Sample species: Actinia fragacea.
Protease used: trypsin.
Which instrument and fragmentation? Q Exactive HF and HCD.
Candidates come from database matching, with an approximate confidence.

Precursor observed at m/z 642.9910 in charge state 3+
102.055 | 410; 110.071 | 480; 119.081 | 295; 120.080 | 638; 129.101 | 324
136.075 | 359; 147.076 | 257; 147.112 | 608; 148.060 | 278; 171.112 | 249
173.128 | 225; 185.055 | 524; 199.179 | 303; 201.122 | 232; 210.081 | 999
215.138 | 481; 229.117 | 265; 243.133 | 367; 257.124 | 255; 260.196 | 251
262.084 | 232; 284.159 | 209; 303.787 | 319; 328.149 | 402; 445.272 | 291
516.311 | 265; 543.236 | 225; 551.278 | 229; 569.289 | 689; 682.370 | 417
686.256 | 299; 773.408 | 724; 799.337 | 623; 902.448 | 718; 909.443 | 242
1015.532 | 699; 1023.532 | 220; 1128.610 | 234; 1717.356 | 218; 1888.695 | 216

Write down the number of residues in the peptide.
A total of 18 residues.

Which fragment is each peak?
147.112: y1
260.196: y2
445.272: y4
516.311: y5
773.408: y7
902.448: y8
1015.532: y9
1128.610: y10
686.256: b7
799.337: b8
129.101: y1-H2O
257.124: internal-ANA
328.149: internal-PET
569.289: internal-PETAGL
102.055: imm. E

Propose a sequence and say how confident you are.
1) DDPETAGLILEEQANALK - confident

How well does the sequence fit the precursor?
Error in ppm: -3.6 (calculated m/z 642.9933).

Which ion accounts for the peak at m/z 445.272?
What appears at m/z 445.272 is y4, namely the last 4 residues (NALK), charge 1+.